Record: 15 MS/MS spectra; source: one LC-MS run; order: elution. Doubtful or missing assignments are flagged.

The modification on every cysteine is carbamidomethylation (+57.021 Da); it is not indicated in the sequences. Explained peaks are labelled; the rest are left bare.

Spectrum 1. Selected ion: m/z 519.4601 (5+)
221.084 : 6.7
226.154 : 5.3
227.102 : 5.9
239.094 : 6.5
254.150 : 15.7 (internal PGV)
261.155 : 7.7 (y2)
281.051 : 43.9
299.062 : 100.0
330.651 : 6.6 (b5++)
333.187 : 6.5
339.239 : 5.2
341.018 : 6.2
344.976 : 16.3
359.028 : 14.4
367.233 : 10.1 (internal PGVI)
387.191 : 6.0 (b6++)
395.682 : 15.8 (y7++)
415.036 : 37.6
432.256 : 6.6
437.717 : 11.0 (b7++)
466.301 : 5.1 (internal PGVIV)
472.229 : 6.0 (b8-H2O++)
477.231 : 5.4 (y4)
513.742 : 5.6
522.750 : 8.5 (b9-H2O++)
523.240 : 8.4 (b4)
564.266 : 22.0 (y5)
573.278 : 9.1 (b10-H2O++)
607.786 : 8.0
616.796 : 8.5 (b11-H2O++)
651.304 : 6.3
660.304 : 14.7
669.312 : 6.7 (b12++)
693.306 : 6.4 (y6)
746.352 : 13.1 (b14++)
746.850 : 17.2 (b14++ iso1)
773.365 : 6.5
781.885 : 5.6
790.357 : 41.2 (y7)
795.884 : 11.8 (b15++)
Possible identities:
- HRNDHLTSTTSSPGVIVPESSENK via the M+1 peak, 99%

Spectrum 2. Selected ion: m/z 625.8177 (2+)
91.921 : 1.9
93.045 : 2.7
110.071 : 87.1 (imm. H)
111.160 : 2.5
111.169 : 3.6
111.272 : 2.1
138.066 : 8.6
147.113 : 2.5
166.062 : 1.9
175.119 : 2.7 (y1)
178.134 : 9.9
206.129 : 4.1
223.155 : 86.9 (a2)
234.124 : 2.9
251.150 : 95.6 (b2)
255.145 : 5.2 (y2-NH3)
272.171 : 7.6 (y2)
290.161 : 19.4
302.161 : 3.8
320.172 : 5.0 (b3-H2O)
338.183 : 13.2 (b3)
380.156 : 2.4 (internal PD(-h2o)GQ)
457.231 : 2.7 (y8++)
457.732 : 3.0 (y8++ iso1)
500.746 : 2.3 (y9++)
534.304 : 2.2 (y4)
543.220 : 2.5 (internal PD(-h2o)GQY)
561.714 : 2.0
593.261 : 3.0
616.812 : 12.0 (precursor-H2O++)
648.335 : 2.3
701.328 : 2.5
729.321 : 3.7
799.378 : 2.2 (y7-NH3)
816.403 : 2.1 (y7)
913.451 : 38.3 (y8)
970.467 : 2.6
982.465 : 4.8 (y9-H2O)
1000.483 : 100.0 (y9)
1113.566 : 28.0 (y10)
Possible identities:
- HLSPD(-h2o)GQYVPR, 85%

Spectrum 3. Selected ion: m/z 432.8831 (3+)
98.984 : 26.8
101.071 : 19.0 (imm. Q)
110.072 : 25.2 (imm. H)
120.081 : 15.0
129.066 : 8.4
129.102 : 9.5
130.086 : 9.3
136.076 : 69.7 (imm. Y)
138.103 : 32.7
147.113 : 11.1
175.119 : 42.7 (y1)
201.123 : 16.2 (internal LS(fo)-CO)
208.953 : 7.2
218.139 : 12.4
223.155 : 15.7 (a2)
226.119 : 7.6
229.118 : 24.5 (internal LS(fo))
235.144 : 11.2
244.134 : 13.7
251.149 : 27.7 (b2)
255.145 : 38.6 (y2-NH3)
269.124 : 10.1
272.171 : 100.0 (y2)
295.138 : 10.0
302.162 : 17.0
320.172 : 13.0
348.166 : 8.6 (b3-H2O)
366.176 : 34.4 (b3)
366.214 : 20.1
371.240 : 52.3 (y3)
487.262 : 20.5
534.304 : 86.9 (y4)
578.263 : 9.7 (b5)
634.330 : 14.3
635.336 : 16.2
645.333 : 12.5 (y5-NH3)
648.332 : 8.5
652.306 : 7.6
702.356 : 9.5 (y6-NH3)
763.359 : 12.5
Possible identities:
- HLS(fo)PDGQYVPR, 65%
- (fo)-HLSPDGQYVPR, 25%
The peaks do not settle the modification site.

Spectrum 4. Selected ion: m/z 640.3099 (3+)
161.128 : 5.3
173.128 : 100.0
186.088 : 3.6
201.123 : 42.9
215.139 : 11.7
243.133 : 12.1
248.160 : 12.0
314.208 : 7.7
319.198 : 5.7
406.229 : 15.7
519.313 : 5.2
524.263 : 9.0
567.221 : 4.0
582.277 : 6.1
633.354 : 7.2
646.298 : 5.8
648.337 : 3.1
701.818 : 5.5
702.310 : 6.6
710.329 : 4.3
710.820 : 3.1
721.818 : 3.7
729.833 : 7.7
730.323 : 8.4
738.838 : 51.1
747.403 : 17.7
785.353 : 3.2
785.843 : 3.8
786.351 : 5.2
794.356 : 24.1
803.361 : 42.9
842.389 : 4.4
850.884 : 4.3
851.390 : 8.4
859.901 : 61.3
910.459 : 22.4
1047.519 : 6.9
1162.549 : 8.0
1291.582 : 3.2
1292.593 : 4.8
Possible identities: no reliable match

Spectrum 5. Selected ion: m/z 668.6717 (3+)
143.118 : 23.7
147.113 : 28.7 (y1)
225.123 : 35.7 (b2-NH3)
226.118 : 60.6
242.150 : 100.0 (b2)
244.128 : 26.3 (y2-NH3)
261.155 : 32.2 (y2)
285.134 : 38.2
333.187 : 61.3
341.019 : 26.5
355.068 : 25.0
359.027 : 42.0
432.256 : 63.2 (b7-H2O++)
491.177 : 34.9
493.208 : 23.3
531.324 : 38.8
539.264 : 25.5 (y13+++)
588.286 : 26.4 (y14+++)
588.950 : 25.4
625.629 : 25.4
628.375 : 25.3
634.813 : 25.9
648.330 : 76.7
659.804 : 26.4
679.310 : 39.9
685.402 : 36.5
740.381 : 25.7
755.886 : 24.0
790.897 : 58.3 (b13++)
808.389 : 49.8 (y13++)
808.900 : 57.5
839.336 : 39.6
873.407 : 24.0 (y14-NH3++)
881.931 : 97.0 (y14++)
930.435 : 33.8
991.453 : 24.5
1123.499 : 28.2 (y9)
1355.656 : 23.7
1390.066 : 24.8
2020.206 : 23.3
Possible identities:
- LQFHNVK(me)PECLEAYNK, 30%

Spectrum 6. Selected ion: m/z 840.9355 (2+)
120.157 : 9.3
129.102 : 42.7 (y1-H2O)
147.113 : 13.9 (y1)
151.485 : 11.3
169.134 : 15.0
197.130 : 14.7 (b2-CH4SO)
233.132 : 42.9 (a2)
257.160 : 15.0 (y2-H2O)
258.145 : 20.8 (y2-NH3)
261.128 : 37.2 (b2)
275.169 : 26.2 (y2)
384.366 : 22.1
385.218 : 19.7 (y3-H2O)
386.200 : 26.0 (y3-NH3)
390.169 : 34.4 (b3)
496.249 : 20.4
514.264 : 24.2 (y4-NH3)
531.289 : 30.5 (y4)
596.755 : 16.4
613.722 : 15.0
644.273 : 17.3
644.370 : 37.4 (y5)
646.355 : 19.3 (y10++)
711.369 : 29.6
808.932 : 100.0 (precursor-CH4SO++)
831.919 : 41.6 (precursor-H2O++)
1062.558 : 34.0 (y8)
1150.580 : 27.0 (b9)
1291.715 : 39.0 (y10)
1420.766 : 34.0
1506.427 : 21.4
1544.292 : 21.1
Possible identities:
- M(ox)LETKW(diox)SLLQQQK, 85%

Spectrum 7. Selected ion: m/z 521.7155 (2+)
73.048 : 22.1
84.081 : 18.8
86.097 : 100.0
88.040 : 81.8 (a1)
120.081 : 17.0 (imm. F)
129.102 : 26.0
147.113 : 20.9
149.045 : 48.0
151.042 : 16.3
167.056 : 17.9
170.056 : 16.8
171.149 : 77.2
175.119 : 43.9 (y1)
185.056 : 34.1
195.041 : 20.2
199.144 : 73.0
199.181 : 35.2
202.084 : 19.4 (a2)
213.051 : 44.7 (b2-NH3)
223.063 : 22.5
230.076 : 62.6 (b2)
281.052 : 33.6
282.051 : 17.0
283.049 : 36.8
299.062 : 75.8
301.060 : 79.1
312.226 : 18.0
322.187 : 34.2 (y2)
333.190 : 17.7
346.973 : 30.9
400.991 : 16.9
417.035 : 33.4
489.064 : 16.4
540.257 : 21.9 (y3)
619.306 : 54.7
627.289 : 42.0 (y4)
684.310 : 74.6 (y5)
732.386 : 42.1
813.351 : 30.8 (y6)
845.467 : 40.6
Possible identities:
- DNEGSW(diox)FR, 90%

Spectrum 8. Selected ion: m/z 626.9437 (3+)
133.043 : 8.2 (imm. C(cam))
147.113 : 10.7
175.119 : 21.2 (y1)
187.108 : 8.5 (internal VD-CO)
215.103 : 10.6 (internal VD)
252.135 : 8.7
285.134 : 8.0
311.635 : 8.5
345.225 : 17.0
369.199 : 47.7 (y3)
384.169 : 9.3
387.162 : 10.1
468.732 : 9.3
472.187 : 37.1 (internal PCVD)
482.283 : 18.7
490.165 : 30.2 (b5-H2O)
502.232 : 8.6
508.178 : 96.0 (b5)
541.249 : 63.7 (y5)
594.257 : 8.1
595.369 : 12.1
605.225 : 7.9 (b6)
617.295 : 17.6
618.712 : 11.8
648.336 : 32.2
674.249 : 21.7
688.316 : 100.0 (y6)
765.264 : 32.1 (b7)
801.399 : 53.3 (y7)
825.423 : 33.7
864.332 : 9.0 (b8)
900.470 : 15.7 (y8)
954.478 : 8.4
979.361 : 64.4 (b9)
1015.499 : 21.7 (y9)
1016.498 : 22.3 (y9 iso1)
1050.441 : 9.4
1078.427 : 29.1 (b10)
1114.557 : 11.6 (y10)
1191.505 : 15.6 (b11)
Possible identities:
- HD(-h2o)GSEPCVDVLFGDGHR, 55%
- HDGSE(-h2o)PCVDVLFGDGHR, 15%
- HDGS(-h2o)EPCVDVLFGDGHR, 15%
The peaks do not settle the modification site.

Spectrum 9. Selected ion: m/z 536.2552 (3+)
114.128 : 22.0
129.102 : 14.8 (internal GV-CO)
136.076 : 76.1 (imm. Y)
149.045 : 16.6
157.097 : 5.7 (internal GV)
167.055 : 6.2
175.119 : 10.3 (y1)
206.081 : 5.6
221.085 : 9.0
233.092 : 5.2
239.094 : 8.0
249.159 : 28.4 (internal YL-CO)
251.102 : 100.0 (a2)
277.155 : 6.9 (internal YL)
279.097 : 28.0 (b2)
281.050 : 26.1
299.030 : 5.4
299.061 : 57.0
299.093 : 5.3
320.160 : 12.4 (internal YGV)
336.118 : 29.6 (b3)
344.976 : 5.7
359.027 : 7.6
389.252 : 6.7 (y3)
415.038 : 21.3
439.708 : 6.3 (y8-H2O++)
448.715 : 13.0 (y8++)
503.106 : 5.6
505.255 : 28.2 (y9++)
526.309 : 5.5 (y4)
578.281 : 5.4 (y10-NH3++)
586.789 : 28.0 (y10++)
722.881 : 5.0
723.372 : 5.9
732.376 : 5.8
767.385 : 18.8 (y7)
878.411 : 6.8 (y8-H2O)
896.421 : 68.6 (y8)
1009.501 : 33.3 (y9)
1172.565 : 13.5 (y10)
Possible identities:
- DYGVYLED(-h2o)SGHTLR, 70%
- DYGVYLEDS(-h2o)GHTLR, 20%
The peaks do not settle the modification site.

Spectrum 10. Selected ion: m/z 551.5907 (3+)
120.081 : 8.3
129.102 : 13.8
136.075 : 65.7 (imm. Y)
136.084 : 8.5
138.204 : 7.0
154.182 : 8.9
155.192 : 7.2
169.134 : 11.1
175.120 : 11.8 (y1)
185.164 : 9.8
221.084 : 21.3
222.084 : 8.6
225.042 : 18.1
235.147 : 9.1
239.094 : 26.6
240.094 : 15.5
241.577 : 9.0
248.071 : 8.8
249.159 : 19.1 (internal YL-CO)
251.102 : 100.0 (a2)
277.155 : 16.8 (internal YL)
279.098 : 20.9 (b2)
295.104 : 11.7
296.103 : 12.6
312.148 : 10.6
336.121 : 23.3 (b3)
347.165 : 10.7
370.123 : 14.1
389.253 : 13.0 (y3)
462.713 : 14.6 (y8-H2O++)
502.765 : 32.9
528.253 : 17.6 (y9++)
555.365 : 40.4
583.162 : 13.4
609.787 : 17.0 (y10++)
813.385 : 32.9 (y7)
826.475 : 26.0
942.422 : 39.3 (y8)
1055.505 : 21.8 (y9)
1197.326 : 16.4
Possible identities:
- DYGVYLEDS(fo)GHTLR, 80%
- DYGVYLEDSGHT(fo)LR, 5%
The peaks do not settle the modification site.

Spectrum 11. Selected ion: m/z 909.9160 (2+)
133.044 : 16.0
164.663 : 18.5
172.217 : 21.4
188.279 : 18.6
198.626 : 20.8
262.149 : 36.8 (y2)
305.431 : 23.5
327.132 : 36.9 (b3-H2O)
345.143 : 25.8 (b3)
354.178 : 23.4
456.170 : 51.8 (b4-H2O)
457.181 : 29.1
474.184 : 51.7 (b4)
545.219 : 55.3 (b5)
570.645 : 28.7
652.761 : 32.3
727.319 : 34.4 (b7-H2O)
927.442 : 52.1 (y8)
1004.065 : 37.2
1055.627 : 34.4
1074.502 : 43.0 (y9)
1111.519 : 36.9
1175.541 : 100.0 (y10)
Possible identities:
- (fo)-SQTEAVTFLANHDDSR, 40%

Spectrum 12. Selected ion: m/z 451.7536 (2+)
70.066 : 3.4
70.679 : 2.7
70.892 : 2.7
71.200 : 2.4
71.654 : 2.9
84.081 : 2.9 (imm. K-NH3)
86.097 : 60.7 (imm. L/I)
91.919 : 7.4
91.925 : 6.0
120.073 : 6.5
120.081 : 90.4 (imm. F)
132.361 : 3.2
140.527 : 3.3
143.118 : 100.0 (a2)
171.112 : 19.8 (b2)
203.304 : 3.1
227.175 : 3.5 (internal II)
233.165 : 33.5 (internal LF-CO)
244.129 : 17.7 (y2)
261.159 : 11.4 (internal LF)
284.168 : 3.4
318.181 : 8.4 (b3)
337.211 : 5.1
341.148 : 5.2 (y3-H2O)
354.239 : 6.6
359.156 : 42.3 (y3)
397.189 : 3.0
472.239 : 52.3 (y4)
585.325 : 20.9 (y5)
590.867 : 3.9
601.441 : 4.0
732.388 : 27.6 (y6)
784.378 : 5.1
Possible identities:
- GLFIIDD(-h2o)K, 80%
- GLFIID(-h2o)DK, 5%
The peaks do not settle the modification site.

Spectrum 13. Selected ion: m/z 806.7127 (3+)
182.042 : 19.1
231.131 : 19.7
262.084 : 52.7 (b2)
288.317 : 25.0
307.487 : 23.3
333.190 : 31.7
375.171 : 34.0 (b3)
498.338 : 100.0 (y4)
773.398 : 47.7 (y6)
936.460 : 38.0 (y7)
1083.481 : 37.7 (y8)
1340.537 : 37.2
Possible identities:
- TCIASTTQTIEQM(ox)YCDPLLR via the M+1 peak, 90%

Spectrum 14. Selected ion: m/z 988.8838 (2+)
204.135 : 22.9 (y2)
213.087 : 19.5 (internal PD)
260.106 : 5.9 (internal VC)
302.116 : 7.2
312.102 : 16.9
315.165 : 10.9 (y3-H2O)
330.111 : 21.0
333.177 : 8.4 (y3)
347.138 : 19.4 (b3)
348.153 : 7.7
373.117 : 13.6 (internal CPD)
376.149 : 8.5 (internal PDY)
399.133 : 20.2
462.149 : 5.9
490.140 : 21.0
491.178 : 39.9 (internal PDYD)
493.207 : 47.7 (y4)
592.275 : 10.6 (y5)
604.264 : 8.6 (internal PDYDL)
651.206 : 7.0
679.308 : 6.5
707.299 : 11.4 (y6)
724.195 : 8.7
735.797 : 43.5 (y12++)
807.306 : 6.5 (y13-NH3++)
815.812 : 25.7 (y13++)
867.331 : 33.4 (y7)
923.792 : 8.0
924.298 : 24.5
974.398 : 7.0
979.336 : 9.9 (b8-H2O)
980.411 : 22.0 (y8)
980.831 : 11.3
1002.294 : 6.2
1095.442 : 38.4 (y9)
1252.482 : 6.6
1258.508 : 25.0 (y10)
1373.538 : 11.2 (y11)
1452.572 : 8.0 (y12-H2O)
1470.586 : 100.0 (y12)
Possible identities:
- CSVCPDYDLCS(fo)VCEGK, 90%

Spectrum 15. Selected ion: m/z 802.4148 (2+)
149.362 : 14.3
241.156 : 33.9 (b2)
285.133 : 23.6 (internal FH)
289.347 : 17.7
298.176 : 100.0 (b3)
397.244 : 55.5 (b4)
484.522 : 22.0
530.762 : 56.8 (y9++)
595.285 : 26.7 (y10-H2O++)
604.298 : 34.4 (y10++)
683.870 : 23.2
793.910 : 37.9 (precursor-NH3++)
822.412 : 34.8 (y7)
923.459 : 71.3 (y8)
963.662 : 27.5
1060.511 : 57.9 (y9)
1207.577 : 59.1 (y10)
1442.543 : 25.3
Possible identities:
- (fo)-LVGVFHTEYGALNR, 40%

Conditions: Species of origin: Homo sapiens. The sample: material: cell line lysate, R-catcher-enriched proteins; treatment: R-catcher pull-down (N-terminal arginylation binder); extract: whole-protein tryptic digest, high-pH RPLC fractionated; fraction: high-pH fraction 07. The protease here was trypsin. Measured on Q Exactive (HCD).